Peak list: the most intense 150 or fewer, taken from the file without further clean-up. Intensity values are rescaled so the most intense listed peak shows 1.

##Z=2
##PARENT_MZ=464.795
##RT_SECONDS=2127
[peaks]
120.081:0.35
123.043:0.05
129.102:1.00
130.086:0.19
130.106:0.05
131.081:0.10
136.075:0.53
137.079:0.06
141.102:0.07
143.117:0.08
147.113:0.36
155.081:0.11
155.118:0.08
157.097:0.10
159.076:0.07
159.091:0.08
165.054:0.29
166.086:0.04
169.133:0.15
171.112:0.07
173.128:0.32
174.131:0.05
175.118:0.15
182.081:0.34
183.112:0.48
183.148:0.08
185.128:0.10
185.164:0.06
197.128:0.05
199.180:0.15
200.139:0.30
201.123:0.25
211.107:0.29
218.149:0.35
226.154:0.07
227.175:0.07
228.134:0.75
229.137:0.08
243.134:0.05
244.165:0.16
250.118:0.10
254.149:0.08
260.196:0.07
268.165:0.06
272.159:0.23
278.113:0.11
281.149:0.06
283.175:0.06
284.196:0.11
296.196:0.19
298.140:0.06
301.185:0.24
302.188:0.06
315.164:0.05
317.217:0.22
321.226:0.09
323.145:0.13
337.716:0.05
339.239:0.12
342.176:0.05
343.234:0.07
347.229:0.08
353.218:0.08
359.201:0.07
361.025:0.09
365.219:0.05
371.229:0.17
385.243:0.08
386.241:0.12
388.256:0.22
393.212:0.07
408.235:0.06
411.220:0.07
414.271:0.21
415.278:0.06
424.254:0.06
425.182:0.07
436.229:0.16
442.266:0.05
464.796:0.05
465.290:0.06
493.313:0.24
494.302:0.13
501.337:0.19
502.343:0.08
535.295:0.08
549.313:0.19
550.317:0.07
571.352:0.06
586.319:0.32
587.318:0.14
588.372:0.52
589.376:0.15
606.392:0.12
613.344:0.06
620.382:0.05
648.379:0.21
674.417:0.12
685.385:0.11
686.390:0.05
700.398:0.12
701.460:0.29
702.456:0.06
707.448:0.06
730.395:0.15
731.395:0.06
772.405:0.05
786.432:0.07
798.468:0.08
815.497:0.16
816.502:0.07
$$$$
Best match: LNISLAVAK
Assignment confidence: high, 99%
Close rivals: none found
Share of listed intensity explained: 40%
Bond coverage: 8 of 8
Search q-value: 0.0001
Cleavage: one end was not made by the enzyme
Identified fragments:
* 129.102 = y1-H2O
* 130.086 = y1-NH3
* 130.106 = y1-H2O M+1
* 147.113 = y1
* 200.139 = a2
* 201.123 = y2-NH3
* 211.107 = b2-NH3
* 218.149 = y2
* 228.134 = b2
* 229.137 = b2 M+1
* 254.149 = internal-SLA-H2O
* 272.159 = internal-SLA
* 284.196 = internal-LAV
* 315.164 = internal-NIS
* 317.217 = y3
* 371.229 = y4-NH3
* 385.243 = internal-ISLA
* 388.256 = y4
* 411.220 = b4-NH3
* 464.796 = parent^2+
* 501.337 = y5
* 502.343 = y5 M+1
* 588.372 = y6
* 589.376 = y6 M+1
* 701.460 = y7
* 798.468 = y8-NH3
* 815.497 = y8
* 816.502 = y8 M+1

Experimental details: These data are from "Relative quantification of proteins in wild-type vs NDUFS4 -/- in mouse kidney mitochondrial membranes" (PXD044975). The sample derives from Mus musculus. Sample details: material: kidney mitochondrial membranes; genotype: wild type; health: healthy; time: age 4-5 weeks. The protein sample was treated with trypsin for digestion. Acquisition details: instrument Q Exactive HF, fragmentation HCD.